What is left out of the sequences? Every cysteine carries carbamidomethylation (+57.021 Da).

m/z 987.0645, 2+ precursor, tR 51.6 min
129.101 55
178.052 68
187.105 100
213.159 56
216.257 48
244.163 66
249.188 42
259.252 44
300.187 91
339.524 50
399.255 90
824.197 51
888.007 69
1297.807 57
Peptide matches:
  SVIVVGPQLKLHQCGLPK (confidence 0.60)
Measured neutral mass: 1972.114 Da
Peak assignments: 187.105 (b2), 300.187 (b3), 399.255 (b4), 244.163 (y2), 129.101 (y1-H2O)

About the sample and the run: Species: Streptomyces coelicolor A3(2). Sample details: strain: A3(2); material: 70S ribosome fraction; genotype: wild type; treatment: untreated. Protease used: trypsin. The instrument was Q Exactive, and the fragmentation method was HCD.